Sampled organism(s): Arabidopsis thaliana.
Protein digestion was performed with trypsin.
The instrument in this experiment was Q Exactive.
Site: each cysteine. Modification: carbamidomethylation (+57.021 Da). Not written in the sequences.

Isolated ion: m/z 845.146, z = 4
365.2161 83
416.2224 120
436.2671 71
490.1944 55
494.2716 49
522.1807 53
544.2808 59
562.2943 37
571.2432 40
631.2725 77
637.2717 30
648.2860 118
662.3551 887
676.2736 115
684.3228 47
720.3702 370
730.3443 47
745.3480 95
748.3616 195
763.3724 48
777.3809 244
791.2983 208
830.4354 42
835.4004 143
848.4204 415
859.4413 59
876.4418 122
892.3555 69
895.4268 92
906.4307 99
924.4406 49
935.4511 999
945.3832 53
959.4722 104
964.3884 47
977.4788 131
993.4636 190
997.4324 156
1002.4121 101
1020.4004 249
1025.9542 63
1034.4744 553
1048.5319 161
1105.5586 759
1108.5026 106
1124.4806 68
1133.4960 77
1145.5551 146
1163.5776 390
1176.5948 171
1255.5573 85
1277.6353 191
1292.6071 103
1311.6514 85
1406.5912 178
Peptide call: SVQTPSYLTGEFPGDYGWDTAGLSADPEAFAK - high
Theoretical neutral mass: 3376.5412 Da; Matched intensity: 62%; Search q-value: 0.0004; Cleavage: one end was not made by the enzyme
Peaks accounted for: 935.4511 y9, 662.3551 y6, 1105.5586 y11, 1034.4744 y20++, 848.4204 y8, 1163.5776 b11, 777.3809 y7, 1277.6353 y13, 1176.5948 y12, 1048.5319 y10, 1145.5551 b11-H2O, 876.4418 b8, 676.2736 internal PGDYGW, 959.4722 b9-H2O, 1292.6071 b12-H2O, 745.3480 b7-H2O, 365.2161 y3, 1025.9542 y20-NH3++, 544.2808 y11-H2O++, 490.1944 internal PGDYG, 763.3724 b7